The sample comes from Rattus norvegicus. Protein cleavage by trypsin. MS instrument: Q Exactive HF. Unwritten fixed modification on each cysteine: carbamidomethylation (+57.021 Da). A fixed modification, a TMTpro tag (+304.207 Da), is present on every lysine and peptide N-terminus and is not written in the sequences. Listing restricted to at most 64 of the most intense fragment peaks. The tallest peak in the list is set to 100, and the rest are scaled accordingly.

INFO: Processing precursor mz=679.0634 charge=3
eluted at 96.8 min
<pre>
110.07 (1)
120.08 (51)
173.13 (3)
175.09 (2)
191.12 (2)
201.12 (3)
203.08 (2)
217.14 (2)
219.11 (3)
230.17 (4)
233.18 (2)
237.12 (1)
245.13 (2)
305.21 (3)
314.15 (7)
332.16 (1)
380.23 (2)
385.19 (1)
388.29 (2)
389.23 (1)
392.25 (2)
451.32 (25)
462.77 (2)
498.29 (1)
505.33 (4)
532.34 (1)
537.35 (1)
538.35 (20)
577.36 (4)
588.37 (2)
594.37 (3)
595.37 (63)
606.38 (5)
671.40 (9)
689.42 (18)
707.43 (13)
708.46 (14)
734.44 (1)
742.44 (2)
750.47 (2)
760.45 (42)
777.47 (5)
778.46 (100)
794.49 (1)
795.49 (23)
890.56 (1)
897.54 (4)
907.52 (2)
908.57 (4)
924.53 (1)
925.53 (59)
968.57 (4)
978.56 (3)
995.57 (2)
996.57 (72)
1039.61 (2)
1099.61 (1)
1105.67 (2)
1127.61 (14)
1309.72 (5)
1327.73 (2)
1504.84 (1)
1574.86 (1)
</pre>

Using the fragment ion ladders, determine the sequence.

The 3+ precursor at m/z 679.0634 corresponds to a neutral mass of 2034.168 Da.

The y series is read from the C-terminus and starts from water plus a proton (19.018):
y1 451.32: +432.30 = K(+304.21)
y2 538.35: +87.03 = S
y3 595.37: +57.02 = G
y4 708.46: +113.09 = L/I
y5 795.49: +87.03 = S
y6 908.57: +113.08 = L/I
y7 1039.61: +131.04 = M
Last y ion to whole peptide (MH+): 995.57 = a gap of unknown composition

The b ladder begins at 1.007 (a proton) and is read from the N-terminus:
b1 392.25: +391.24 = S with the terminal +304.21
b2 505.33: +113.08 = L/I
b3 606.38: +101.05 = T
b4 707.43: +101.05 = T
b5 778.46: +71.03 = A
b6 925.53: +147.07 = F
b7 996.57: +71.04 = A
b8 1127.61: +131.04 = M
b10 1327.73: +200.12 = a gap, perhaps L/I + S, or T + V

We match the spectrum to SITTAFAMLSLGSK, calculated mass 2034.168 Da. Telling L from I takes more than these masses.

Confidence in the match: almost certain, 99%
Annotation: 778.46 (b5) | 996.57 (b7) | 595.37 (y3) | 925.53 (b6) | 120.08 (immonium F) | 760.45 (b5-H2O) | 451.32 (y1) | 795.49 (y5) | 538.35 (y2) | 689.42 (b4-H2O) | 708.46 (y4) | 1127.61 (b8) | 707.43 (b4) | 314.15 (internal-MLS-H2O) | 606.38 (b3) | 1309.72 (b10-H2O) | 908.57 (y6) | 505.33 (b2) | 577.36 (y3-H2O) | 897.54 (a6) | 968.57 (a7) | 305.21 (intact tag) | 173.13 (internal-LS-CO) | 201.12 (internal-LS) | 219.11 (internal-AF) | 978.56 (b7-H2O) | 750.47 (a5) | 392.25 (b1) | 907.52 (b6-H2O) | 217.14 (internal-ML-CO) | 203.08 (internal-AM) | 588.37 (b3-H2O) | 175.09 (internal-AM-CO) | 1039.61 (y7) | 191.12 (internal-AF-CO) | 1327.73 (b10) | 245.13 (internal-ML) | 332.16 (internal-MLS) | 1099.61 (a8) | 890.56 (y6-H2O)